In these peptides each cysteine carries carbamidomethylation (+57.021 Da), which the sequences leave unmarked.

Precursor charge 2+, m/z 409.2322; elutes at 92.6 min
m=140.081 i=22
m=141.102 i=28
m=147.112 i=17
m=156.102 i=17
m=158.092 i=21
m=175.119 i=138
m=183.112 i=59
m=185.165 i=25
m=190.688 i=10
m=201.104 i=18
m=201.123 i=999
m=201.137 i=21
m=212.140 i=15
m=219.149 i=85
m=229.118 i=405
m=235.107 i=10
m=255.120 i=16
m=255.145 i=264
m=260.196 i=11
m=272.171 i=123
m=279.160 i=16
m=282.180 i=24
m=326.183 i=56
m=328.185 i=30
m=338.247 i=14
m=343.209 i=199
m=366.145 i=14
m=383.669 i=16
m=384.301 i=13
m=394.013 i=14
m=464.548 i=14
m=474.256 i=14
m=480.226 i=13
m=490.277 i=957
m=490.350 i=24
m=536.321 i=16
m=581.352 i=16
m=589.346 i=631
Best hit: DLVFAPR, probability 98%
Mods: none | Molecular formula: C38H60N10O10 | Precursor mass error: +0.6 ppm | Intensity explained: 87% | Cleavages seen: 5 of 6 | Source protein: Porin domain-containing protein (B9G79_03575, A0A1Z3N5L8) | Precursor neutral mass: 816.450 Da | Residues whose order the peaks leave open: D1-L2
Ions assigned: 158.092 y1-NH3; 175.119 y1; 201.123 a2; 229.118 b2; 255.145 y2-NH3; 272.171 y2; 326.183 y3-NH3; 328.185 b3; 343.209 y3; 490.277 y4; 589.346 y5

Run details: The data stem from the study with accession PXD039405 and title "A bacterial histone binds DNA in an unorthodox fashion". The proteins were cleaved with trypsin. Precursors were fragmented using HCD.